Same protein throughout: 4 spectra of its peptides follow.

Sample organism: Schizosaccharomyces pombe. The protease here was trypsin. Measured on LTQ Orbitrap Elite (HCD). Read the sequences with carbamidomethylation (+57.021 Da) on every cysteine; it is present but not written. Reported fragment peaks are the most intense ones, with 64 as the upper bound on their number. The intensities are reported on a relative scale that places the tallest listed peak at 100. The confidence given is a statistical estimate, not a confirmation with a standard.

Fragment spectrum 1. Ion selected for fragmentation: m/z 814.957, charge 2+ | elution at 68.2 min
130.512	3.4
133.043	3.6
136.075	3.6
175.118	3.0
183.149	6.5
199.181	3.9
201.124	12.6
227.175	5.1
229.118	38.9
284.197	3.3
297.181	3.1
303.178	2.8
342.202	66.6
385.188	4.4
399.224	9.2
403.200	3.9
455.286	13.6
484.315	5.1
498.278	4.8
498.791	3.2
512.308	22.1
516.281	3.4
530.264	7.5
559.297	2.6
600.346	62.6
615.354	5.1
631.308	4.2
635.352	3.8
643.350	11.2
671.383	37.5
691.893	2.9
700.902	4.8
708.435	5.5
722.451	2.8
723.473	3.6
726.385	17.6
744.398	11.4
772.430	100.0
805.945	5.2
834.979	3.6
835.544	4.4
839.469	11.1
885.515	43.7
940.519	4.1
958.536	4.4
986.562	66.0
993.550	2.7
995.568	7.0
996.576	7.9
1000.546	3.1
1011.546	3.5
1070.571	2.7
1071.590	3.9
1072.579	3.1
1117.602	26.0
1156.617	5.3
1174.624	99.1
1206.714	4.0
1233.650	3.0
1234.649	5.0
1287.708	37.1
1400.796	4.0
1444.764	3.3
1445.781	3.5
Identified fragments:
175.12	y1 +R
303.18	y2 +Q
600.35	y5 +PSL
671.38	y6 +A
772.43	y7 +T
885.52	y8 +I
986.56	y9 +T
1117.60	y10 +M
1174.62	y11 +G
1287.71	y12 +L
1400.80	y13 +I
700.90	y13++
229.12	b2 +DI
342.20	b3 +I
455.29	b4 +L
512.31	b5 +G
643.35	b6 +M
744.40	b7 +T
958.54	b9 +IT
1156.62	y11-H2O
635.35	y12-H2O++
691.89	y13-H2O++
726.39	b7-H2O
839.47	b8-H2O
940.52	b9-H2O
1011.55	b10-H2O
201.12	a2
484.32	a5
615.35	a6
805.95	p-H2O++
199.18	int II-CO
227.18	int II
284.20	int ILG
403.20	int LGMT
Leading candidate: DIILGMTITAPSLQR
Assignment confidence: 0.99
Probably co-isolated: RIPEIILCPIYANLPSELQAK (3+), giving b6 722.45, b7 835.54, b8 995.57, y11 1233.65

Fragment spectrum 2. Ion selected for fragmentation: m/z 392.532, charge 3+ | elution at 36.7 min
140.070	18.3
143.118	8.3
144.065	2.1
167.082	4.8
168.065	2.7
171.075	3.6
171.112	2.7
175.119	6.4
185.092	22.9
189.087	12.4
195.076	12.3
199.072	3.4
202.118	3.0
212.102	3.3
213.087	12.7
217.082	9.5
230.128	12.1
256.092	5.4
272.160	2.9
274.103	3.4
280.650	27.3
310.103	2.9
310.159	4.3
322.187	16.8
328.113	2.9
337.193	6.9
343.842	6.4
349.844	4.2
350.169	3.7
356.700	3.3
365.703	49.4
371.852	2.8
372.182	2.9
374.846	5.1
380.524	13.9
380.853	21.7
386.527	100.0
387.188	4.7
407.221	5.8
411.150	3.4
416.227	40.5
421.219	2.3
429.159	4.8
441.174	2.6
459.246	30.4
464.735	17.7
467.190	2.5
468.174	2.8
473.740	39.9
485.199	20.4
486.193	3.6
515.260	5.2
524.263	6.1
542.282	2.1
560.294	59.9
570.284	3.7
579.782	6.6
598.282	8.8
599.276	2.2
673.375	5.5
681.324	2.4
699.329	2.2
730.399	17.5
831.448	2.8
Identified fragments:
175.12	y1 +R
322.19	y2 +F
459.25	y3 +H
230.13	y3++
560.29	y4 +T
280.65	y4++
673.38	y5 +I
337.19	y5++
730.40	y6 +G
365.70	y6++
831.45	y7 +T
416.23	y7++
473.74	y8++ +D
524.26	y9++ +T
349.84	y9+++
542.28	y4-H2O
356.70	y6-H2O++
407.22	y7-H2O++
464.74	y8-H2O++
515.26	y9-H2O++
212.10	b2-H2O
213.09	b2-NH3
328.11	b3-NH3
429.16	b4-NH3
485.20	b5-H2O
598.28	b6-H2O
699.33	b7-H2O
202.12	a2
386.53	p-H2O+++
143.12	int GI-CO
171.11	int GI
189.09	int TD-CO
199.07	int TD-H2O
217.08	int TD
256.09	int DTG-H2O
272.16	int TGI
274.10	int DTG
387.19	int DTGI
Leading candidate: QTDTGITHFR
Assignment confidence: 0.99

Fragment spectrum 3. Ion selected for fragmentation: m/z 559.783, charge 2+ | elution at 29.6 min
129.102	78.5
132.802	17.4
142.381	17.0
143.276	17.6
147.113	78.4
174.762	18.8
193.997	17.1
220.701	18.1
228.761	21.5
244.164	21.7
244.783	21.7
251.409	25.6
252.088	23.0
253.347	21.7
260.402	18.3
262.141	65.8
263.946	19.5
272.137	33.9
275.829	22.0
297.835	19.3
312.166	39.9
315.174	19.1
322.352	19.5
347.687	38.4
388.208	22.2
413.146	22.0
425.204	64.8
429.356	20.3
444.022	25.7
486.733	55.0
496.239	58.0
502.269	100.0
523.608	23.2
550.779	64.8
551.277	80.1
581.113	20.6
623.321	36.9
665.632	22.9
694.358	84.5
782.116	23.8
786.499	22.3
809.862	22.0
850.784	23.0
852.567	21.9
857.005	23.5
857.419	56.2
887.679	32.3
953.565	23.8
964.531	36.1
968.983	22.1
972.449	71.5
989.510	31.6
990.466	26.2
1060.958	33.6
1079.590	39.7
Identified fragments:
147.11	y1 +K
262.14	y2 +D
425.20	y3 +Y
496.24	y4 +A
502.27	y8++
272.14	b2 +DR
623.32	b5 +HTL
312.17	b5++
694.36	b6 +A
347.69	b6++
857.42	b7 +Y
972.45	b8 +D
486.73	b8++
129.10	y1-H2O
550.78	p-H2O++
551.28	p-NH3++
Leading candidate: DRHTLAYDK
Assignment confidence: 0.99

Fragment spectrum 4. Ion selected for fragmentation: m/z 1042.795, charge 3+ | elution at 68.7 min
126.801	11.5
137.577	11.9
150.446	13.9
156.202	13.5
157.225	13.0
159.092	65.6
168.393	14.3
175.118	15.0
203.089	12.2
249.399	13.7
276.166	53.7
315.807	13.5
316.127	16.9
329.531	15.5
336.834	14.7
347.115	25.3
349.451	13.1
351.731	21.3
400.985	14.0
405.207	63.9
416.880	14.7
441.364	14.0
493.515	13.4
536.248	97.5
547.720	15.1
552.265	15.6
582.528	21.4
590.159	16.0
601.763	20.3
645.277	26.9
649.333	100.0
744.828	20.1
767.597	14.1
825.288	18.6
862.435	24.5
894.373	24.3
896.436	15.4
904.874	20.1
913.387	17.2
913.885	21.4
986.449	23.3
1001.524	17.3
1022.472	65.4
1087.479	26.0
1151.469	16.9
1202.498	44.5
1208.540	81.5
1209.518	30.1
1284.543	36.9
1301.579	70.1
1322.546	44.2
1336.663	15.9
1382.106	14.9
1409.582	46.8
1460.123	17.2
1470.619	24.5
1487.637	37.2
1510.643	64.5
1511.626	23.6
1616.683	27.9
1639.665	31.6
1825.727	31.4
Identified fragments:
175.12	y1 +R
276.17	y2 +T
405.21	y3 +E
536.25	y4 +M
649.33	y5 +L
862.44	y7 +NV
1022.47	y8 +C
1208.54	y10 +GE
1409.58	y12 +SN
1510.64	y13 +T
1639.67	y14 +E
913.39	y15++ +W
347.12	b2 +WC
645.28	b5 +QGI
986.45	b8 +NNL
1087.48	b9 +T
1202.50	b10 +D
1301.58	b11 +V
1487.64	b12 +W
1616.68	b13 +E
904.87	y15-NH3++
1382.11	y24-NH3++
1284.54	b11-NH3
1470.62	b12-NH3
316.13	int WE
159.09	imm. W
913.89	y15++ iso1
Leading candidate: WCQGINNLTDVWETSNGECNVLMETR
Assignment confidence: 0.99

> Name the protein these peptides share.
Pre-mRNA-splicing factor spp42 (spp42, O14187).